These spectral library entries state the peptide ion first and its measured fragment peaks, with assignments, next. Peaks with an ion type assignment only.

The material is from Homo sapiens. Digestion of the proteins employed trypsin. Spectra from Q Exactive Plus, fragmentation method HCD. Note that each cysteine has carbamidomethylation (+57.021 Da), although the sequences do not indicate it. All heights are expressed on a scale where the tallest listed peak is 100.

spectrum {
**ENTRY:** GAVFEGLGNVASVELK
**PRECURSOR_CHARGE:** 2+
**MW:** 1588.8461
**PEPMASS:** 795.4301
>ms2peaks
{101.071, 8} a2
{120.081, 71} immonium F
{129.066, 7} b2
{129.102, 17} y1-H2O
{130.086, 12} y1-NH3
{143.118, 9} internal AV-CO
{147.113, 21} y1
{171.113, 8} internal AV
{200.139, 9} a3
{219.149, 20} internal VF-CO
{228.134, 100} b3
{247.144, 15} internal VF
{249.123, 24} internal FE-CO
{260.197, 29} y2
{271.140, 7} internal GNV
{277.118, 41} internal FE
{285.156, 7} internal LGN
{316.152, 8} internal SVE
{334.139, 39} internal FEG
{347.207, 12} a4
{357.177, 9} internal EGLG
{371.229, 28} y3-H2O
{375.202, 8} b4
{387.189, 6} internal ASVE
{389.239, 25} y3
{488.308, 17} y4
{575.342, 42} y5
{646.376, 56} y6
{656.344, 7} b7-H2O
{745.446, 20} y7
{859.489, 18} y8
{916.509, 93} y9
{1029.594, 18} y10
{1086.615, 82} y11
{1197.647, 9} y12-H2O
{1215.659, 31} y12
{1362.730, 15} y13
}
Estimated probability: 99%

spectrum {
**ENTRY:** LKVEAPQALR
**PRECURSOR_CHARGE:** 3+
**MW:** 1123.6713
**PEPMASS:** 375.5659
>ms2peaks
{101.071, 12} immonium Q
{102.055, 8} immonium E
{158.093, 22} y1-NH3
{175.119, 96} y1
{242.187, 17} b2
{284.166, 30} y5-NH3^2
{288.203, 34} y2
{292.680, 33} y5^2
{297.157, 7} internal APQ
{300.154, 12} internal VEA
{323.245, 7} b3-H2O
{341.256, 7} b3
{359.240, 100} y3
{428.251, 18} internal KVEA
{470.272, 77} y4-NH3
{487.299, 62} y4
{523.325, 10} b5-H2O
{541.336, 27} b5
{584.352, 29} y5
{655.396, 11} y6
{784.432, 8} y7
}
Estimated probability: 98%